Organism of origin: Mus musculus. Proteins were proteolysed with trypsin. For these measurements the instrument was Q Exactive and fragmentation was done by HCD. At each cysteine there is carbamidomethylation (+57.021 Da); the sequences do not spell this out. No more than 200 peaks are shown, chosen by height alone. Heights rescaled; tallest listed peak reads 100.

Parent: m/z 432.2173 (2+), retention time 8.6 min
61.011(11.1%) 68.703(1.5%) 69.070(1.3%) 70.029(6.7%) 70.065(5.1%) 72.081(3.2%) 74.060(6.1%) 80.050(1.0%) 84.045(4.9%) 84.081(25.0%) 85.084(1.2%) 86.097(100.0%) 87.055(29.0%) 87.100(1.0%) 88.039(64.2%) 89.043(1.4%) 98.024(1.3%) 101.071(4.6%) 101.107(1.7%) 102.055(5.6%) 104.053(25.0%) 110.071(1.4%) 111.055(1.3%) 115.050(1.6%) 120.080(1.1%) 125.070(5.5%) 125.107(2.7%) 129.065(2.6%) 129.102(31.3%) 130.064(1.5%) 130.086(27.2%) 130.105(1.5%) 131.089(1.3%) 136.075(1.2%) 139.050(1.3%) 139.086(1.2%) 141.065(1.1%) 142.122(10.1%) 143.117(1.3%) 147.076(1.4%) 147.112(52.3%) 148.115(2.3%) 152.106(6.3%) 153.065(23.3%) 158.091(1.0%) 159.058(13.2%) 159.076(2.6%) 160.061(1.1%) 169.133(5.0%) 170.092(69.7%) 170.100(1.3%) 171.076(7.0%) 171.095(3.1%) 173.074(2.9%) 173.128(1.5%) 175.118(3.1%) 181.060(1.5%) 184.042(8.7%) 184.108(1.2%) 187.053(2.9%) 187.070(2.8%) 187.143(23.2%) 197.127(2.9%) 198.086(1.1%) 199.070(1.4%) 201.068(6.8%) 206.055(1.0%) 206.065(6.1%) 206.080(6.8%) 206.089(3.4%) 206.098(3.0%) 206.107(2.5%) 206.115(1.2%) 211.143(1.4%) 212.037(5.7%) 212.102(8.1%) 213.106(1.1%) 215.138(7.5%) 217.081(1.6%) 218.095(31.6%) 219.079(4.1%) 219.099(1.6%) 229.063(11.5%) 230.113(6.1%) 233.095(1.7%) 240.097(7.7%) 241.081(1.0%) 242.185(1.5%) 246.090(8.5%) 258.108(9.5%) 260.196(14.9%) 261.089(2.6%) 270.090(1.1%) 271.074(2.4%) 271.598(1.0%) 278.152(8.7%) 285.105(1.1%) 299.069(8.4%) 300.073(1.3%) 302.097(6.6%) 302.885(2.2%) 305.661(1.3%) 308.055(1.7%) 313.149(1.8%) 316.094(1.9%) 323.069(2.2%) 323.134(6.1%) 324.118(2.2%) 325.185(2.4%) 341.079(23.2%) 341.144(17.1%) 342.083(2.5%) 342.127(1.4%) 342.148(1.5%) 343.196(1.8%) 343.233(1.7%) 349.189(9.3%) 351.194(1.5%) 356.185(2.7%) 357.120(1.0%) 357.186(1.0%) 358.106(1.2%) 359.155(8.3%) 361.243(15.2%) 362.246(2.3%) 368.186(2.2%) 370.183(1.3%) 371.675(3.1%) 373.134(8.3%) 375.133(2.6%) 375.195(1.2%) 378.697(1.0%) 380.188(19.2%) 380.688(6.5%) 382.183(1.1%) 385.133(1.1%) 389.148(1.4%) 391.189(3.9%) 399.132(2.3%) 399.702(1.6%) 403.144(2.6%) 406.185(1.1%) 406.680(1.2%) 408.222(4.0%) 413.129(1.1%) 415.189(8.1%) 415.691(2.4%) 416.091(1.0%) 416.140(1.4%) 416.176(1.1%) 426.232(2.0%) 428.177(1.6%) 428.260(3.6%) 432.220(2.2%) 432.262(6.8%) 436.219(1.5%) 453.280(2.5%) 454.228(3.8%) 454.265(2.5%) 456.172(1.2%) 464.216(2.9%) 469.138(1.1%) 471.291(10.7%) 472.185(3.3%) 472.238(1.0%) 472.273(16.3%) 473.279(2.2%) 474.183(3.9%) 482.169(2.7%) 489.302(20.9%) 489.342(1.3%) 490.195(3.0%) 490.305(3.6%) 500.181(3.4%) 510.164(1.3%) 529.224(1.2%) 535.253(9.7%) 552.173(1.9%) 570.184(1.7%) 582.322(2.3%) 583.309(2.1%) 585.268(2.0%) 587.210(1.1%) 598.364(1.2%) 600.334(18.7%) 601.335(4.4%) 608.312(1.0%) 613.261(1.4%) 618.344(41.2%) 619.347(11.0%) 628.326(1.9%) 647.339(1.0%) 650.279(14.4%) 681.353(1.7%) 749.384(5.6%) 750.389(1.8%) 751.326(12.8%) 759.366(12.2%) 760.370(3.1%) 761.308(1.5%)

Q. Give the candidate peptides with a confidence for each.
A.
1. NMEQTIK | 0.99

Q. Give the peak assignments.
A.
ion	m/z
y1	147.112
y2	260.196
y3	361.243
y4	489.302
y5	618.344
y6	749.384
y6 2+	375.195
b2	246.090
b3	375.133
y1-H2O	129.102
y1-NH3	130.086
y2-H2O	242.185
y3-H2O	343.233
y4-H2O	471.291
y4-NH3	472.273
y5-H2O	600.334
b2-NH3	229.063
b3-H2O	357.120
b3-NH3	358.106
b5-NH3	587.210
a1	87.055
a2	218.095
p 2+	432.220
internal QTI-H2O	325.185
internal EQT-H2O	341.144
internal QTI	343.196
internal EQT	359.155
internal MEQ	389.148
internal EQTI	472.238
internal MEQT	490.195
immonium T	74.060
immonium E-H2O	84.045
immonium K-NH3	84.081
immonium L/I	86.097
immonium Q	101.071
immonium K	101.107
immonium E	102.055
immonium M	104.053
immonium K-NH3 isotope	85.084
immonium L/I isotope	87.100
y1-H2O isotope	130.105
y1-NH3 isotope	131.089
y1 isotope	148.115
a2 isotope	219.099
internal EQT-H2O isotope	342.148
y3 isotope	362.246
y4-NH3 isotope	473.279
y4 isotope	490.305
y5-H2O isotope	601.335
y5 isotope	619.347
y6 isotope	750.389

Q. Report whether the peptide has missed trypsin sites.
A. No site was missed.